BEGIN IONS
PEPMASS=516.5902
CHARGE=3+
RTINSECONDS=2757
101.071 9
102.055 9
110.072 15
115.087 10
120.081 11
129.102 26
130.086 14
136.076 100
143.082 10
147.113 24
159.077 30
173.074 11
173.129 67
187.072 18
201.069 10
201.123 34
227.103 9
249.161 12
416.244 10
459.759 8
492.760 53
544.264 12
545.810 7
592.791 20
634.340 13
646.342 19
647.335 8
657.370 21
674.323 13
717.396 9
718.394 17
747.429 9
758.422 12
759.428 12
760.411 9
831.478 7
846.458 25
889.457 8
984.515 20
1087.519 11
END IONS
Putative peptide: SLYPCPETPQERK
Certainty: firm, 99%
Modifications: none
Elemental formula: C67H106N18O22S
Mass error: +2.4 ppm
Explained intensity: 64%
Bond coverage: 7 of 12
Precursor neutral mass: 1546.749 Da
Peptide ends: one end was not made by the enzyme
Stretches of unproven order: S1-L2, P6-E7, P9-R12
What each peak is:
147.113	y1
657.370	y5
758.422	y6
984.515	y8
492.760	y8++
1087.519	y9
544.264	y9++
592.791	y10++
674.323	y11++
201.123	b2
129.102	y1-H2O
130.086	y1-NH3
173.129	a2
173.074	PC-CO internal
201.069	PC internal
227.103	PE internal
101.071	imm(Q)
102.055	imm(E)
136.076	imm(Y)

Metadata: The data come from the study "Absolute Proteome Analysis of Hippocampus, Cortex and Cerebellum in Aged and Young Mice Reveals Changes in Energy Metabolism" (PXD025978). The specimen is from Mus musculus. The sample: strain: C57BL/10J; extract: SDS lysate, MED FASP LysC and trypsin digest. Proteolysis: trypsin. The instrument in this experiment was Q Exactive HF; ions were fragmented by HCD.